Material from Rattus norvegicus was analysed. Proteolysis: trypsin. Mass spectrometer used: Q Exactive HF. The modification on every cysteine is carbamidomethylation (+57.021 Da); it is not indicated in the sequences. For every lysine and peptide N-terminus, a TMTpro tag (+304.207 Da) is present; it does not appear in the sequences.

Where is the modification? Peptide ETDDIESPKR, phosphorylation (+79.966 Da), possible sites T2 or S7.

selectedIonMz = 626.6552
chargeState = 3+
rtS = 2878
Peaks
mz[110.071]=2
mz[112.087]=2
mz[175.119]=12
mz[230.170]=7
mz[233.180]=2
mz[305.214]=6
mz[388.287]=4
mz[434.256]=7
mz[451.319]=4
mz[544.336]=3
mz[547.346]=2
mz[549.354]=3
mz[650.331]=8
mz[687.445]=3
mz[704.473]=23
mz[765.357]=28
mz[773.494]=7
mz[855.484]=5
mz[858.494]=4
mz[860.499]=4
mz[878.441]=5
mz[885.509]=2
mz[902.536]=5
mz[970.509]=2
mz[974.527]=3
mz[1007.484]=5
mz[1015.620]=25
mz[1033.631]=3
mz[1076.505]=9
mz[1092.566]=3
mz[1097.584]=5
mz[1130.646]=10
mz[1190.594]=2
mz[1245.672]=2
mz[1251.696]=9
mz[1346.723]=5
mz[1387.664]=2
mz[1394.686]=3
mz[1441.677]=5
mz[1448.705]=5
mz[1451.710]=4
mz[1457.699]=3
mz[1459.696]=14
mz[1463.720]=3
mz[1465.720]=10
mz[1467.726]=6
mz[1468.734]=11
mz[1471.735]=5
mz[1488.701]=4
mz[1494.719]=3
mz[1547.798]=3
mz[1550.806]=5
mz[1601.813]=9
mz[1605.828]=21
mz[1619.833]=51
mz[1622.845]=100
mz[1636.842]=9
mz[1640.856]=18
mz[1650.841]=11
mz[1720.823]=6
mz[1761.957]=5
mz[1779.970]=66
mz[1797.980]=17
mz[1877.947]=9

With the modification at S7, the peptide reads ETDDIES[Phospho]PKR. Evidence: b3 at 650.331, b4 at 765.357 and b5 at 878.441. Fits S7. Does not fit T2.

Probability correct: 99%
Ions assigned:
mz,ion
112.09,immonium R-NH3
175.12,y1
305.21,intact tag
434.26,b1
650.33,b3
687.45,y3-NH3
704.47,y3
765.36,b4
773.49,y4-H3PO4
878.44,b5
902.54,y5-H3PO4
1007.48,b6
1015.62,y6-H3PO4
1076.51,b7-H3PO4
1130.65,y7-H3PO4
1245.67,y8-H3PO4
1346.72,y9-H3PO4
1877.95,parent